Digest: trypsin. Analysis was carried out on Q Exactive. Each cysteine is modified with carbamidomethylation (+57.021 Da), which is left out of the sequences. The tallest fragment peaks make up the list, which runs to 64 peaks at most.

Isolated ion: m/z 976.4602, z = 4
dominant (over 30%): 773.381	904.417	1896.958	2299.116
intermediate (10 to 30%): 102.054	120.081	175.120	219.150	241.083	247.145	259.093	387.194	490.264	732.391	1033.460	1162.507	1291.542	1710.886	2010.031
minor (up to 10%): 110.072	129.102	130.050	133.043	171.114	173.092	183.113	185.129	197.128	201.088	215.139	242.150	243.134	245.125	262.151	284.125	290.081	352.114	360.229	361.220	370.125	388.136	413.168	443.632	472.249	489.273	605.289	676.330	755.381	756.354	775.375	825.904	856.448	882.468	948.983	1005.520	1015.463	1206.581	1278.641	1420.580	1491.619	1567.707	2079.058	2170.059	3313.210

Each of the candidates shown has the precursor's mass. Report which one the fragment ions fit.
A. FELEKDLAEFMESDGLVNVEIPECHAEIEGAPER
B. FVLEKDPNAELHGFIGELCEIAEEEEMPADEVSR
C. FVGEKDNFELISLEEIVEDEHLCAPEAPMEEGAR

(B)
For the b and y ions, the match counts are 2 for A, 27 for B and 4 for C.

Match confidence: 0.99
Peaks accounted for:
y1	175.120
y2	262.151
y3	361.220
y4	490.264
y5	605.289
y6	676.330
y7	773.381
y7++	387.194
y8	904.417
y9	1033.460
y10	1162.507
y11	1291.542
y12	1420.580
y13	1491.619
b2	247.145
b3	360.229
b4	489.273
b6	732.391
b8++	472.249
b15	1710.886
b17	1896.958
b17++	948.983
b18	2010.031
b18++	1005.520
b19	2170.059
b20	2299.116
b21++	1206.581
y2-NH3	245.125
y7-H2O	755.381
y7-NH3	756.354
y9-H2O	1015.463
a2	219.150
int IG	171.114
int AE-CO	173.092
int IA	185.129
int AE	201.088
int LE-CO	215.139
int EE-H2O	241.083
int LE	243.134
int EE	259.093
int PAD	284.125
int CE	290.081
int EEE-H2O	370.125
int EEE	388.136
int PADE	413.168
Imm-E	102.054
Imm-H	110.072
Imm-F	120.081
Imm-C(cam)	133.043